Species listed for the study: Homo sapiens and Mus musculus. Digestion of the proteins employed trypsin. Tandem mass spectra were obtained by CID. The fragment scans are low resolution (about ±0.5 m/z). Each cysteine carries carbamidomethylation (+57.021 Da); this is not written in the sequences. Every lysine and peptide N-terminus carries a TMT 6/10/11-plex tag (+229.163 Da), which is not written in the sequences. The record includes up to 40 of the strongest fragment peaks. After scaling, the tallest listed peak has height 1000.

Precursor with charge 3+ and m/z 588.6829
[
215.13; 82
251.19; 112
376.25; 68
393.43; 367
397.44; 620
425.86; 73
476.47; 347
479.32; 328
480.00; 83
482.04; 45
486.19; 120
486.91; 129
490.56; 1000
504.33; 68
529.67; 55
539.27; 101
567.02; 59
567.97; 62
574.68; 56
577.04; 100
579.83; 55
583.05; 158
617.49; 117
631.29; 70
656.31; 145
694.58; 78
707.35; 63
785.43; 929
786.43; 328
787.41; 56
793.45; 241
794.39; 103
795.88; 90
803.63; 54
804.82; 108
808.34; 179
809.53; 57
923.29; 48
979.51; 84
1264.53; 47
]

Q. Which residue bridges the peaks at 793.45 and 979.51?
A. With a residue mass of 186.08, tryptophan (W) matches the gap of 186.06.

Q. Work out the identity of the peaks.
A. [(376.25, "y1"), (504.33, "y2"), (617.49, "y3"), (785.43, "y5"), (393.43, "y5++"), (656.31, "b4"), (793.45, "b5"), (397.44, "b5++"), (979.51, "b6"), (490.56, "b6++"), (539.27, "b7++"), (574.68, "b8++"), (631.29, "b9++"), (486.19, "y6++ or y2-H2O"), (583.05, "parent-H2O+++"), (786.43, "y5 iso1"), (794.39, "b5 iso1")]

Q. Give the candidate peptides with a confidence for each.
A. {"NALQHWPALQK": "very high, 99%"}